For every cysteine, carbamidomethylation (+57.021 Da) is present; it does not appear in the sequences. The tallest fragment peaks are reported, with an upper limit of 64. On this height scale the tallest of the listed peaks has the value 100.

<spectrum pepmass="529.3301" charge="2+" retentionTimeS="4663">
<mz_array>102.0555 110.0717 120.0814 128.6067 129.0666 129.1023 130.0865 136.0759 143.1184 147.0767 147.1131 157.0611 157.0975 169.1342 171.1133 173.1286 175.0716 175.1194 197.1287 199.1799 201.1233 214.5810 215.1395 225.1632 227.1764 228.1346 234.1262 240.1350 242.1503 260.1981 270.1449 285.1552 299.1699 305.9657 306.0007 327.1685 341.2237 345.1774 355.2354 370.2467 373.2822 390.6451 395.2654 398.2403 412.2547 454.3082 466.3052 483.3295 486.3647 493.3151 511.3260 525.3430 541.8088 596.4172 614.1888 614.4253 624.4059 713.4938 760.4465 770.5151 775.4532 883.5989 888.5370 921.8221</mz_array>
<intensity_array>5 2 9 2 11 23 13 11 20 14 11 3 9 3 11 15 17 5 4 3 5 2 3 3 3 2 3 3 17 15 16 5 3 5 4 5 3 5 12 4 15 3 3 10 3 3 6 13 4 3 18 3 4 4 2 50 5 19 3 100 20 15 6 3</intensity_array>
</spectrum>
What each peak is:
147.1131: y1 +K
260.1981: y2 +L
373.2822: y3 +L
486.3647: y4 +L
614.4253: y6 +GA
713.4938: y7 +V
770.5151: y8 +G
883.5989: y9 +I
175.0716: b2 +SS
345.1774: b4 +IG
129.1023: y1-H2O
130.0865: y1-NH3
157.0611: b2-H2O
270.1449: b3-H2O
327.1685: b4-H2O
147.0767: a2
129.0666: internal GA
143.1184: internal IG-CO
157.0975: internal GV
171.1133: internal IG
173.1286: internal SI-CO
199.1799: internal LL-CO
201.1233: internal SI
227.1764: internal LL
228.1346: internal VGA
242.1503: internal GAL
285.1552: internal GVGA
355.2354: internal GALL
Proposed peptide: SSIGVGALLLK [90%]
Modified residues: none
Calculated monoisotopic mass: 1056.6543 Da
Precursor error: -8.2 ppm
Matched intensity: 70%
Bond coverage: 8 of 10
Taxon: Clostridioides difficile
Measured neutral mass: 1056.646 Da
Order taken from the database: G6-A7

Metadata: Species sampled: Clostridioides difficile 630. Recorded for this sample: strain: 630; material: spores; extract: total spore proteins, urea 8 M. Enzyme used for proteolysis: trypsin. Acquisition details: instrument Q Exactive HF, fragmentation HCD.